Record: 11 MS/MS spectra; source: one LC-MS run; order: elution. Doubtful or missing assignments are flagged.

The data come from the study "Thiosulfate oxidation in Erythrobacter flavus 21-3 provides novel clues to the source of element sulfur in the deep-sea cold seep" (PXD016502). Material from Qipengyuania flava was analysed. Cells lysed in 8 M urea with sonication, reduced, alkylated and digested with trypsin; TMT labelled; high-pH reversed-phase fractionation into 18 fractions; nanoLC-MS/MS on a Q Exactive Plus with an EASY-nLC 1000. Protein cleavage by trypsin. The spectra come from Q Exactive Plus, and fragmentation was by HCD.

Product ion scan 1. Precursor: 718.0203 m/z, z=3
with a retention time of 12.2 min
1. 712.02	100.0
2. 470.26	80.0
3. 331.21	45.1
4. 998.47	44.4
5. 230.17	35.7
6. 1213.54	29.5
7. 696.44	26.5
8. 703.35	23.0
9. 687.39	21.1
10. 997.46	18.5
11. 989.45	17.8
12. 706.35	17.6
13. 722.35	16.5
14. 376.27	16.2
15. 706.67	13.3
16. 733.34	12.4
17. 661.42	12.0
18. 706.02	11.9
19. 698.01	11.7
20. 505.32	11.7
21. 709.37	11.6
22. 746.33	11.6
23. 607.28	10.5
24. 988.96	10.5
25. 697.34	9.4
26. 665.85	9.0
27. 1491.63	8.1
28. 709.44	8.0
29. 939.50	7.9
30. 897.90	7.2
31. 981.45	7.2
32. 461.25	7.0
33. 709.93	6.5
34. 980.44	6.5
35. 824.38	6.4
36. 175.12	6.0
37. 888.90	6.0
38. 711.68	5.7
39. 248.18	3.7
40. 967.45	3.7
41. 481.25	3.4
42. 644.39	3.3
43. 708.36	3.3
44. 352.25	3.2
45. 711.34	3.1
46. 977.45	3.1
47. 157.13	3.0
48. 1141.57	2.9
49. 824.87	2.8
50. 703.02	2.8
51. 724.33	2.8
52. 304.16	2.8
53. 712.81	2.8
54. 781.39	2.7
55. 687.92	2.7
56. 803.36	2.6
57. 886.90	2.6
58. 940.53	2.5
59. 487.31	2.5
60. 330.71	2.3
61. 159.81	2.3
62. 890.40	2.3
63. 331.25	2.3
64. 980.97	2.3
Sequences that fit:
1. [+229.1629]-TQIDNTSSDYDREK[+229.1629], carrying a sodium ion in place of a proton (+21.982 Da) at an undetermined site - 90%
Matched peaks:
230.17: intact tag
331.21: b1
376.27: y1
461.25: y5-H2O²⁺
470.26: y5²⁺
487.31: y2-H2O
505.32: y2
644.39: y3-NH3
661.42: y3
709.37: b4
712.02: precursor-H2O³⁺
722.35: y10²⁺
824.38: b12²⁺
888.90: b13²⁺
939.50: y5
1141.57: y7
1213.54: b9
1491.63: b11

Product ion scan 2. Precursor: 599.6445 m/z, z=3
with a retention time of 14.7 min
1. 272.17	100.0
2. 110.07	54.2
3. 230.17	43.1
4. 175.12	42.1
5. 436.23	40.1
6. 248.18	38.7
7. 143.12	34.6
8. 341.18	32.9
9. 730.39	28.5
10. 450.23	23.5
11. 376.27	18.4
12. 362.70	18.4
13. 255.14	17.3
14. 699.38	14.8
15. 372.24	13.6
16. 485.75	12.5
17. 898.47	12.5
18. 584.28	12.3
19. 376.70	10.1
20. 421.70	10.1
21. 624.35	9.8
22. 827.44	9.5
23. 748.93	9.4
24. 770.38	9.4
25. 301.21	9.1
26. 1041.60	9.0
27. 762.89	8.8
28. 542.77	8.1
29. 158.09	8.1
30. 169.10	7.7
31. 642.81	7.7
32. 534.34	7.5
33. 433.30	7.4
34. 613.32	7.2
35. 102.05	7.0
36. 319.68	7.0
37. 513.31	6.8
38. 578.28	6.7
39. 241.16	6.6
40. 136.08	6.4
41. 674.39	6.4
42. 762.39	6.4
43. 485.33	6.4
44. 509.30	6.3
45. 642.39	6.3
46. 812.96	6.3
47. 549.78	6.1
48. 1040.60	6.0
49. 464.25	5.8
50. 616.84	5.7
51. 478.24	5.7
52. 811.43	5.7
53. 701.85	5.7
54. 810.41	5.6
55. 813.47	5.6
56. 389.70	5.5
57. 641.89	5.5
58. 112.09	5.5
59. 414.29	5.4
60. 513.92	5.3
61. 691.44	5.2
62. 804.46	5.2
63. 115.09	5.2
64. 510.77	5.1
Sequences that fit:
1. [+229.1629]-DAAH[+57.0215]AFAQGELQPR - 60%
2. [+229.1629]-D[+57.0215]AAHAFAQGELQPR - 10%
The fragments leave the site open.
Matched peaks for the leading candidate:
102.05: Imm-E
110.07: Imm-H
112.09: Imm-R-NH3
158.09: y1-NH3
175.12: y1
230.17: intact tag
255.14: y2-NH3
272.17: y2
341.18: b4²⁺
376.70: b5²⁺
450.23: b6²⁺
485.75: b7²⁺
513.31: y4
549.78: b8²⁺
578.28: b9²⁺
624.35: y5-H2O
642.81: b10²⁺
699.38: y6
810.41: y7-NH3
827.44: y7
898.47: y8

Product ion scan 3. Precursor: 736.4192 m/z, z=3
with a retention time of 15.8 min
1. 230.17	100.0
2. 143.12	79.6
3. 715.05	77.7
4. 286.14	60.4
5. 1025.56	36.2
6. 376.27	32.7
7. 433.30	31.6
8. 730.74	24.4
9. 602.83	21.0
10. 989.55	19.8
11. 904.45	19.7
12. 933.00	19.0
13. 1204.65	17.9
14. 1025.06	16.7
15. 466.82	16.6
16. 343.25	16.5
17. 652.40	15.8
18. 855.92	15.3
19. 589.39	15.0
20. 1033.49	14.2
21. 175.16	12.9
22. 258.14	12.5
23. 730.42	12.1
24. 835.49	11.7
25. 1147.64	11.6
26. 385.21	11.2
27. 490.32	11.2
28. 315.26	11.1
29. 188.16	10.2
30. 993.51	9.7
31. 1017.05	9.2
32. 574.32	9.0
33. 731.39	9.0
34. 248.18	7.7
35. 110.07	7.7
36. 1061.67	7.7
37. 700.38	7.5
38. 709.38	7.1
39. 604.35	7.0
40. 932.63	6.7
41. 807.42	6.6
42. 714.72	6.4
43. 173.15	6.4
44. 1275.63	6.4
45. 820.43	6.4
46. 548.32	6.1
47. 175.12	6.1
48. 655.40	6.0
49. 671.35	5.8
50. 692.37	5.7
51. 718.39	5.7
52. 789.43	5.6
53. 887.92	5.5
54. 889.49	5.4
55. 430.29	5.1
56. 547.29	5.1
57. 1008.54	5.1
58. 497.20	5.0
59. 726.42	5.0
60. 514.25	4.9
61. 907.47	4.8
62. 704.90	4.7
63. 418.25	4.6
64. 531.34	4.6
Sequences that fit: no peptide assigned

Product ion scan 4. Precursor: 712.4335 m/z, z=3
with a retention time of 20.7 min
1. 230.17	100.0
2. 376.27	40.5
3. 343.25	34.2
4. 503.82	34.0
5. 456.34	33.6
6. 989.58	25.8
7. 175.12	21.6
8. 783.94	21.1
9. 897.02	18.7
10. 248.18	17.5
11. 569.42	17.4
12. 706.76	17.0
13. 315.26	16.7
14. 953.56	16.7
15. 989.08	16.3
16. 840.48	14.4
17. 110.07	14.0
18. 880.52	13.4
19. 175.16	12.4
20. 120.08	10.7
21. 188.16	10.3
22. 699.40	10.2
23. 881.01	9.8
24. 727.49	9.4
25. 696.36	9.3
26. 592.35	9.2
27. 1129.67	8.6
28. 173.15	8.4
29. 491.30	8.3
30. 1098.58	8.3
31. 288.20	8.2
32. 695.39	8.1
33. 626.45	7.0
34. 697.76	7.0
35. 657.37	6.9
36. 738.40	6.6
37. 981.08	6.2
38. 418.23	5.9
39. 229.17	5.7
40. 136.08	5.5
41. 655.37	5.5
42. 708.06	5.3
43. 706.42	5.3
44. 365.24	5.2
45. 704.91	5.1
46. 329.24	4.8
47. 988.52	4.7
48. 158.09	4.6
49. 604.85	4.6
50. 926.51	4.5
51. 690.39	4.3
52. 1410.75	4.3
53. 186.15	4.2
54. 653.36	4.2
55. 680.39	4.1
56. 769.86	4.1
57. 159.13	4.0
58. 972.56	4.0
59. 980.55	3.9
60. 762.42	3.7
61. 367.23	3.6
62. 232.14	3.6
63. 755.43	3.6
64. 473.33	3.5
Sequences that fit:
1. [+229.1629]-ILIGTVTSD[+57.0215]K[+229.1629]TDK[+229.1629] - 60%
2. [+229.1629]-ILIGTVTSDK[+229.1629]TD[+57.0215]K[+229.1629] - 10%
The fragments leave the site open.
Matched peaks for the leading candidate:
230.17: intact tag
315.26: a1
343.25: b1
376.27: y1
456.34: b2
491.30: y2
569.42: b3
592.35: y3
604.85: y6²⁺
626.45: b4
655.37: y7²⁺
704.91: y8²⁺
706.42: precursor-H2O³⁺
706.76: precursor-NH3³⁺
727.49: b5
755.43: y9²⁺
783.94: y10²⁺
840.48: y11²⁺
880.52: b12²⁺
897.02: y12²⁺

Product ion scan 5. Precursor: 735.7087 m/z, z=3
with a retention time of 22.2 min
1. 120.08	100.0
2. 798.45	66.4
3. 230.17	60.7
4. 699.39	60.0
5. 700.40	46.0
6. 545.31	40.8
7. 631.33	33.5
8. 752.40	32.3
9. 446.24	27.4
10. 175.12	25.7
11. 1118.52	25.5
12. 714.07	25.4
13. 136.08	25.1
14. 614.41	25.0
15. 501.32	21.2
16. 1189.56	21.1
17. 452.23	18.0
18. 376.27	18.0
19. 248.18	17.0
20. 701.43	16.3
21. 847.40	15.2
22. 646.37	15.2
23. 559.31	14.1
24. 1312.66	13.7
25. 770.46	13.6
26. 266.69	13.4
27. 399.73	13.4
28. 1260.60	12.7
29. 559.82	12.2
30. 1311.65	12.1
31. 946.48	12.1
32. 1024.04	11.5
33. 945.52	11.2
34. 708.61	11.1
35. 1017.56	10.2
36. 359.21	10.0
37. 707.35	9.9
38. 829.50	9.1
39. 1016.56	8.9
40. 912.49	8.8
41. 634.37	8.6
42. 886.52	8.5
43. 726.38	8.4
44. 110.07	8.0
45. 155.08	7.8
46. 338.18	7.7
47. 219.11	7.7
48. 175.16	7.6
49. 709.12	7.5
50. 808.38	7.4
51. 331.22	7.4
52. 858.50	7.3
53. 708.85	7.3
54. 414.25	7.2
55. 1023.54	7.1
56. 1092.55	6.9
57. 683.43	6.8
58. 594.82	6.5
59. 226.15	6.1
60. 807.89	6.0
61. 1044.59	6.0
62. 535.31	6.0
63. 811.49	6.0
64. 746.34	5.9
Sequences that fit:
1. [+229.1629]-TDVPGVFAAGDVTDH[+57.0215]VYR - 75%
Matched peaks:
110.07: Imm-H
120.08: Imm-F
136.08: Imm-Y
155.08: PG internal
175.12: y1
219.11: FA internal
230.17: intact tag
331.22: b1
338.18: y2
446.24: b2
545.31: b3
631.33: y4
699.39: b5
770.46: a6
798.45: b6
847.40: y6
945.52: b7
946.48: y7
1016.56: b8
1017.56: b8 13C
1118.52: y9
1189.56: y10
1260.60: y11

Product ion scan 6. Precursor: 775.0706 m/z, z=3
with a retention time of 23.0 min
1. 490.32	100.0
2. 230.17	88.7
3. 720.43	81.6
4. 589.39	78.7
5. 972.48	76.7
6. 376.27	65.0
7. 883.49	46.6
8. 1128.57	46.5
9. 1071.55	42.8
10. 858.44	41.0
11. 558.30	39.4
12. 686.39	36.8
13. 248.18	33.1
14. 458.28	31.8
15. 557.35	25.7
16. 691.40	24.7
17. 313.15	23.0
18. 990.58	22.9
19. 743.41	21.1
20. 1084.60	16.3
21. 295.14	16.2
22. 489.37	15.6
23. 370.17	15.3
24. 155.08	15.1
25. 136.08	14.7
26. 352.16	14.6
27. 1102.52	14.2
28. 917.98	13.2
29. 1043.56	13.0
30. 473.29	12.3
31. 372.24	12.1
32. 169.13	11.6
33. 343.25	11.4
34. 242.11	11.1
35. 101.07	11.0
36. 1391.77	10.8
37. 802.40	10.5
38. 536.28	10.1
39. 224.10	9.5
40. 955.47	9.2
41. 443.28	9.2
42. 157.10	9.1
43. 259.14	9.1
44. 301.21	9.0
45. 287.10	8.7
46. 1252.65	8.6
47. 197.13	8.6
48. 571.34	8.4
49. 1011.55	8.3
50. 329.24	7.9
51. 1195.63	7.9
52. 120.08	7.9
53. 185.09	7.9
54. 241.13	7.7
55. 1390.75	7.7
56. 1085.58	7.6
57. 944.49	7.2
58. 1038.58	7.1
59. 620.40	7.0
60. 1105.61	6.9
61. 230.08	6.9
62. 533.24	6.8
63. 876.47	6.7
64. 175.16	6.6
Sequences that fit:
1. [+229.1629]-IDVEGN[+0.9840]NVGPSQYMVNK[+229.1629] - 98%
Matched intensity: 72%
Order taken from the database: P10-S11
Matched peaks:
101.07: Imm-Q
136.08: Imm-Y
155.08: GP internal
157.10: VG internal
185.09: PS internal
224.10: GPS-H2O internal
230.08: N[+0.9840]N internal
230.17: intact tag
242.11: GPS internal
287.10: GN[+0.9840]N internal
295.14: PSQ-H2O internal
313.15: PSQ internal
343.25: b1
370.17: GPSQ internal
376.27: y1
458.28: b2
473.29: y2-NH3
490.32: y2
557.35: b3
589.39: y3
686.39: b4
720.43: y4
743.41: b5
858.44: b6
883.49: y5
944.49: a7
972.48: b7
1011.55: y6
1043.56: a8
1071.55: b8
1128.57: b9
1195.63: y8
1252.65: y9

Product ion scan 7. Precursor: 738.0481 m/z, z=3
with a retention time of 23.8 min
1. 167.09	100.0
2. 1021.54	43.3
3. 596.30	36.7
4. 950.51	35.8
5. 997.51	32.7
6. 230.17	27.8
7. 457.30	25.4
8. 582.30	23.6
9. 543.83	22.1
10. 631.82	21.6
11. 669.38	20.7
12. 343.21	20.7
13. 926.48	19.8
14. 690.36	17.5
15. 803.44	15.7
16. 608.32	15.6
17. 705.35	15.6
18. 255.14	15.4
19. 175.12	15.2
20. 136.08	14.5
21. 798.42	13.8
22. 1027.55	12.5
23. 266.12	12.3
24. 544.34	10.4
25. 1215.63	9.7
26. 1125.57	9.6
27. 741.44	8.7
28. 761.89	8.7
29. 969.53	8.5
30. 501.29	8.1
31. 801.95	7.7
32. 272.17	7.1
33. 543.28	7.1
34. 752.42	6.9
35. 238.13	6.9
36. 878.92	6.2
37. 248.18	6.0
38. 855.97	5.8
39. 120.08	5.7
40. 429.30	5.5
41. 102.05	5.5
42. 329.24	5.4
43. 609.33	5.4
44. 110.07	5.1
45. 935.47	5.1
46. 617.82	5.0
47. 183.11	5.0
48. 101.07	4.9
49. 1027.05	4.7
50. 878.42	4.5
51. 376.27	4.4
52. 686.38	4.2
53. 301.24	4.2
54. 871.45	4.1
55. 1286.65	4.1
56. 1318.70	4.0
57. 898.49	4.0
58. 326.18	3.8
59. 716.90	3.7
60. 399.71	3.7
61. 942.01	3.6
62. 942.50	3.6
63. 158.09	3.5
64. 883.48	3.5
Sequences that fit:
1. [+229.1629]-NLPDEQAH[+57.0215]AFLFAEAPR - 90%
Matched intensity: 61%
Protein's organism: Qipengyuania flava
Order taken from the database: N1-L2, P3-D4, A13-E14
Matched peaks:
101.07: Imm-Q
102.05: Imm-E
110.07: Imm-H
120.08: Imm-F
158.09: y1-NH3
175.12: y1
230.17: intact tag
238.13: AH[+57.0215]-CO internal
255.14: y2-NH3
266.12: AH[+57.0215] internal
272.17: y2
326.18: y3-NH3
343.21: y3
429.30: a2
457.30: b2
543.28: y5
596.30: b8²⁺
608.32: y10²⁺
631.82: b9²⁺
669.38: b4
690.36: y6
705.35: b10²⁺
761.89: b11²⁺
798.42: b5
803.44: y7
878.42: y15²⁺
878.92: y15²⁺ 13C
926.48: b6
935.47: b14²⁺
950.51: y8
997.51: b7
1021.54: y9
1215.63: y10
1286.65: y11

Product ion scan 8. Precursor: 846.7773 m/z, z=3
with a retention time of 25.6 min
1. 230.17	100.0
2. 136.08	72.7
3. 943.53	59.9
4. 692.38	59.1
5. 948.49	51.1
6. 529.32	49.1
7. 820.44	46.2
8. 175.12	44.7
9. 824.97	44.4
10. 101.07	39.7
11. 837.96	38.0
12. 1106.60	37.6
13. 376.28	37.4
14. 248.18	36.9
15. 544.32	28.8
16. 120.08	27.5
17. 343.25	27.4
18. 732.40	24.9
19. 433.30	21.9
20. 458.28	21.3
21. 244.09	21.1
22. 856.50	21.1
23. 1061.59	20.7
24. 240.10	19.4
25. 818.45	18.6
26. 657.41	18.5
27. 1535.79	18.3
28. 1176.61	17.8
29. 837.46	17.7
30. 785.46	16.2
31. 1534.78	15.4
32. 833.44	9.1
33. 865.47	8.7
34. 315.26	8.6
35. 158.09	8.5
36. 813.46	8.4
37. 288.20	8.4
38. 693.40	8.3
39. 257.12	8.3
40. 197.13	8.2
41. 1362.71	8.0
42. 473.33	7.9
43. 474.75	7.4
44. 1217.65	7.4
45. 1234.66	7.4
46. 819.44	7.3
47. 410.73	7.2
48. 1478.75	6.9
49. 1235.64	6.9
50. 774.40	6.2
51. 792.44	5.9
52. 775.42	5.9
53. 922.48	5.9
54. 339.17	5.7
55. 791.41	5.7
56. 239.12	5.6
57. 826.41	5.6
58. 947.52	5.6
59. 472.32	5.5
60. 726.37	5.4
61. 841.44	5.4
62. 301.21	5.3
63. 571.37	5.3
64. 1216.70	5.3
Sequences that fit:
1. [+229.1629]-IN[+0.9840]AYQQIDQQYSAQIQQIR - 99%
Matched intensity: 62%
Order taken from the database: none
Matched peaks:
101.07: Imm-Q
136.08: Imm-Y
158.09: y1-NH3
175.12: y1
230.17: intact tag
244.09: DQ internal
257.12: QQ internal
288.20: y2
315.26: a1
343.25: b1
458.28: b2
529.32: b3
544.32: y4
657.41: y5
692.38: b4
785.46: y6
820.44: b5
856.50: y7
943.53: y8
948.49: b6
1061.59: b7
1106.60: y9
1176.61: b8
1234.66: y10
1362.71: y11

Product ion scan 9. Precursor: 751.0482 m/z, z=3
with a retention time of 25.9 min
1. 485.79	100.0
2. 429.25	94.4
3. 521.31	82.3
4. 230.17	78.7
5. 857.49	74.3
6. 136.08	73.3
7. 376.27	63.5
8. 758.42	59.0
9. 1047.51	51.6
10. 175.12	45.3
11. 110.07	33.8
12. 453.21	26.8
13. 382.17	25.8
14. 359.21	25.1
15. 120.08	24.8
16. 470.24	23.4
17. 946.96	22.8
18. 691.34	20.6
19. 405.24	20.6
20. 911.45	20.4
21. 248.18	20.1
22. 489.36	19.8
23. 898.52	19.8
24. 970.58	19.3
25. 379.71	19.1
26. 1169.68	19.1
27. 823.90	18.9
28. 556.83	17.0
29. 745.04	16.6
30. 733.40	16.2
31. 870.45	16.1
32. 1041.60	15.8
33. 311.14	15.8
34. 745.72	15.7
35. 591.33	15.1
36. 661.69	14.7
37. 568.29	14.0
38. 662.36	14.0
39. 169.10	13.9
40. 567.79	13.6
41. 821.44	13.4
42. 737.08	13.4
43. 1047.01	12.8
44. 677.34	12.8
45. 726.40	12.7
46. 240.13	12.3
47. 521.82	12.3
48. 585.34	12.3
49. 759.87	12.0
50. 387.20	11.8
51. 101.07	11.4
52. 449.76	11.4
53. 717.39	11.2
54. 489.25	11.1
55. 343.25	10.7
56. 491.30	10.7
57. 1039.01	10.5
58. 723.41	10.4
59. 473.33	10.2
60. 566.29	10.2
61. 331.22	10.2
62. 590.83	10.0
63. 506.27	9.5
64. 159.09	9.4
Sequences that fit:
1. [+229.1629]-EAPQAVYELEHAGVPFSR, carrying a sodium ion in place of a proton (+21.982 Da) at an undetermined site - 90%
Protein's organism: Qipengyuania flava
Matched peaks:
101.07: Imm-Q
110.07: Imm-H
120.08: Imm-F
136.08: Imm-Y
175.12: y1
230.17: intact tag
331.22: a1
359.21: b1
489.25: y4-NH3
506.27: y4
567.79: y10²⁺
568.29: y10²⁺ 13C
662.36: y6
726.40: b5
733.40: y7
745.04: precursor-H2O³⁺
759.87: b11²⁺
823.90: b13²⁺
870.45: y8
911.45: y16²⁺
946.96: y17²⁺
1039.01: b17²⁺

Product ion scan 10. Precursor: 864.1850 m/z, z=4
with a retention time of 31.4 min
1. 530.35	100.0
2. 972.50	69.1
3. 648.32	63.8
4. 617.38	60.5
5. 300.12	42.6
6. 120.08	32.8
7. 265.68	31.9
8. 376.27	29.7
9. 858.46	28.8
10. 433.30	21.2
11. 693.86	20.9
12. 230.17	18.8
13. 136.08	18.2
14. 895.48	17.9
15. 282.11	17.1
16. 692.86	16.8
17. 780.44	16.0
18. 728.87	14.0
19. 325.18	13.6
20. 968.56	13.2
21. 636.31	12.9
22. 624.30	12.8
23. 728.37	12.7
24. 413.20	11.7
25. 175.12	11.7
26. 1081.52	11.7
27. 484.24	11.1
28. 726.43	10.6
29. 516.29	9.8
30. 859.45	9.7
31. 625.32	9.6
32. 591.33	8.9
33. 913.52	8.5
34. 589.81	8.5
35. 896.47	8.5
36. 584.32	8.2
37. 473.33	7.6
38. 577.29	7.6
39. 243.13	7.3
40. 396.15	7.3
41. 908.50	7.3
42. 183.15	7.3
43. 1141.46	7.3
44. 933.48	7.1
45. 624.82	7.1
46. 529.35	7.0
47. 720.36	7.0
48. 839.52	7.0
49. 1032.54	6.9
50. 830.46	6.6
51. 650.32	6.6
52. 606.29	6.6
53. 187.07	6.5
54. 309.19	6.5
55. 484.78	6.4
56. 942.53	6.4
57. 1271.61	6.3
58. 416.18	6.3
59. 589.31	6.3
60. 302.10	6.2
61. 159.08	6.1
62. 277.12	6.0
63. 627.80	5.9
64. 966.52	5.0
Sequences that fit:
1. [+229.1629]-M[+15.9949]EAAPINPSDLAILTGAADFEN[+0.9840]ADYSPGK[+229.1629] - 50%
2. [+229.1629]-M[+15.9949]EAAPINPSDLAILTGAADFENADYSPGK[+229.1629] picked at isotope +1 - 35%
The 1 Da shift has two readings: isotope or deamidation.
Matched peaks for the leading candidate:
120.08: Imm-F
136.08: Imm-Y
159.08: TG internal
187.07: AD internal
230.17: intact tag
265.68: y3²⁺
277.12: FE internal
282.11: PSD-H2O internal
300.12: PSD internal
302.10: N[+0.9840]AD internal
309.19: y4²⁺
325.18: PIN internal
376.27: y1
413.20: PSDL internal
433.30: y2
484.24: PSDLA internal
530.35: y3
577.29: b3
584.32: b4-CH4SO
617.38: y4
648.32: b4
780.44: y5
830.46: a6
858.46: b6
895.48: y6
908.50: b7-CH4SO
966.52: y7
972.50: b7
1271.61: b10

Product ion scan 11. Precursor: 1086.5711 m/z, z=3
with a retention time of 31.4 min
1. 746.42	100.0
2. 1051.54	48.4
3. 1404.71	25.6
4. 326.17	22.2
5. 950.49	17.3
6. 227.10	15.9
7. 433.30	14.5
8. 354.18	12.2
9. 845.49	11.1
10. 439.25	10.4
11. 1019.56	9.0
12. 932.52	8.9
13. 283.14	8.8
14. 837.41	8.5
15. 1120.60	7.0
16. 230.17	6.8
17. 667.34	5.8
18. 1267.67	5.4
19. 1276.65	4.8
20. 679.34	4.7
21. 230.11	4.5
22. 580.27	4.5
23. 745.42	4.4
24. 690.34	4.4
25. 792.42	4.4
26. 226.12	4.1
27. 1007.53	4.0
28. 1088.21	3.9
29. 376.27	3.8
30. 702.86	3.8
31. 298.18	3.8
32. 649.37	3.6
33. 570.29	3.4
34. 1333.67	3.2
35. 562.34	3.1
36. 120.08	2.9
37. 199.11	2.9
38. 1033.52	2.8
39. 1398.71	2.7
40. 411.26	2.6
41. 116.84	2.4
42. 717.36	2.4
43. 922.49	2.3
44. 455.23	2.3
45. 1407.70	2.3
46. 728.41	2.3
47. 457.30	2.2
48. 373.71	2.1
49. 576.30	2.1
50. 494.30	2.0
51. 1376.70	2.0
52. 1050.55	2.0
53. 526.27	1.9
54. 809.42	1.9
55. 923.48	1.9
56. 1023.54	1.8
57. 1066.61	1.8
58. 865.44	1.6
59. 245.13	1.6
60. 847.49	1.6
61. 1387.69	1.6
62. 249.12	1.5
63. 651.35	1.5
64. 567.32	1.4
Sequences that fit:
1. [+229.1629]-TNMNFLTPQGAPEVLM[+15.9949]FTSSVPSEGK[+229.1629] picked at isotope +1 - 85%
Matched intensity: 82%
Protein's organism: Qipengyuania flava
Order taken from the database: T1-M3, P8-Q9, P12-M16
Matched peaks:
120.08: Imm-F
199.11: TP internal
226.12: PQ internal
227.10: PE internal
230.17: intact tag
249.12: FT internal
283.14: PQG internal
326.17: PEV internal
354.18: PQGA internal
373.71: y5²⁺
376.27: y1
433.30: y2
439.25: PEVL internal
562.34: y3
576.30: b3
580.27: PQGAPE internal
649.37: y4
690.34: b4
728.41: y5-H2O
746.42: y5
809.42: a5
837.41: b5
845.49: y6
932.52: y7
950.49: b6
1019.56: y8
1033.52: b7-H2O
1051.54: b7
1120.60: y9
1267.67: y10
1276.65: b9
1333.67: b10
1387.69: b11-NH3
1404.71: b11